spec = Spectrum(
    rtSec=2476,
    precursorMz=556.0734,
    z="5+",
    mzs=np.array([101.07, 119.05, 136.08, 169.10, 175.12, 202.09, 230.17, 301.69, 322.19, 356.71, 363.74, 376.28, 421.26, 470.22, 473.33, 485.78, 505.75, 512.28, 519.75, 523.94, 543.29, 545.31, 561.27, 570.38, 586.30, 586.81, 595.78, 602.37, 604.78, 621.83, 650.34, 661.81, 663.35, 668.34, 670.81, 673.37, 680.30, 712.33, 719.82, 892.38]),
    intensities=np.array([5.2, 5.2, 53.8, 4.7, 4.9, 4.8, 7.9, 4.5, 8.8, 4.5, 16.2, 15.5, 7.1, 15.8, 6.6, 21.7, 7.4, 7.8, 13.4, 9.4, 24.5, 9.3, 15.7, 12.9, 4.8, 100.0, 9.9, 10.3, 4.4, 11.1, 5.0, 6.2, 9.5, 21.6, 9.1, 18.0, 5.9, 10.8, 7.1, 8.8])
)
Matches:
  (tmt)-RWS(ph)AEVTSNTYSDEDRPPK(tmt), probability 99%
Modified residues: a TMT 6/10/11-plex tag on the N-terminus, phosphorylation on S3 and a TMT 6/10/11-plex tag on K19 | Elemental formula: C111[13C]8H185N30[15N]2O42P | Mass error: +1.3 ppm | Bonds covered: 12 of 18 | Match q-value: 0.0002 | Source protein: ERBB receptor feedback inhibitor 1 (Errfi1, Q99JZ7) | Organism: Mus musculus | Order not shown by the fragments: R1-E5, T7-N9
What each peak is: Y immonium at 136.08, whole tag at 230.17, b4-H3PO4++ at 356.71, y4++ at 363.74, y1 at 376.28, y5++ at 421.26, b5++ at 470.22, y2 at 473.33, y6++ at 485.78, b6++ at 519.75, y7++ at 543.29, b7-H2O++ at 561.27, y3 at 570.38, y8++ at 586.81, b8-H2O++ at 604.78, b9-H3PO4++ at 621.83, b9-H2O++ at 661.81, y9++ at 668.34, b9++ at 670.81, b10-H2O++ at 712.33

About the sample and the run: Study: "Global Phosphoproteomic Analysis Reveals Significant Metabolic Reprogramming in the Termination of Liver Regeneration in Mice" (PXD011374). Source organism: Mus musculus. The sample was digested using trypsin. Mass spectrometer: Q Exactive Plus. Fragmentation method: HCD.